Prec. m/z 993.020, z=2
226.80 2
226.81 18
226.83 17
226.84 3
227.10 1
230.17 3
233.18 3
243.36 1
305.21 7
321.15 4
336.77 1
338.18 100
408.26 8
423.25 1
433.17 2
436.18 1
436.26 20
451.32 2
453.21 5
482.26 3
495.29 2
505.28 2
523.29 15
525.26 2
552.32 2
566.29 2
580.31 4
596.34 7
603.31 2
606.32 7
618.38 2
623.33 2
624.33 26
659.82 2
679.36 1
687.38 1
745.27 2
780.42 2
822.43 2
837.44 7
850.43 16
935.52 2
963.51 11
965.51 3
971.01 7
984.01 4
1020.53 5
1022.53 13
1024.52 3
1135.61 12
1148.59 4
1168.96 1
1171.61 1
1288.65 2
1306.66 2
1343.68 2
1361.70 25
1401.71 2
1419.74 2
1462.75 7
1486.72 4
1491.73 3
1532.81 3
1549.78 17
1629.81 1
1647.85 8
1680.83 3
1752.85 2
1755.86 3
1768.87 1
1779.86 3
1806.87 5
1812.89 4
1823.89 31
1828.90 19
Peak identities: 338.18 = y2, 453.21 = y3, 566.29 = y4, 780.42 = y6, 837.44 = y7, 965.51 = y8, 1022.53 = y9, 1135.61 = y10, 1361.70 = y12, 1462.75 = y13, 1549.78 = y14, 436.26 = b1, 523.29 = b2, 624.33 = b3, 850.43 = b5, 963.51 = b6, 1020.53 = b7, 1148.59 = b8, 1306.66 = b10, 1419.74 = b11, 1647.85 = b13, 321.15 = y2-NH3, 436.18 = y3-NH3, 1343.68 = y12-H2O, 505.28 = b2-H2O, 606.32 = b3-H2O, 1288.65 = b10-H2O, 408.26 = a1, 495.29 = a2, 596.34 = a3, 822.43 = a5, 935.52 = a6, 984.01 = precursor-H2O²⁺, 227.10 = internal PE, 525.26 = internal PEIGQ, 305.21 = tag ion
ID: [+304.2071]-MSTPEIGQGTLIDYR 99%
Chemical formula: C80[13C]7H142N20[15N]2O28S | Intensity explained: 67% | Backbone bonds with an ion: 12 of 14 | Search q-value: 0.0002 | Protein: Cell division inhibitor SULA (sulA, Q6ML18) | Organism: Bdellovibrio bacteriovorus

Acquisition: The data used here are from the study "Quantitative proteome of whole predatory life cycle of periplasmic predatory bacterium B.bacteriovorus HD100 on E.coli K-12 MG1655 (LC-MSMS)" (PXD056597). Origin (species): Bdellovibrio bacteriovorus HD100. Digest: trypsin. Tandem mass spectra were obtained on Orbitrap Fusion Lumos.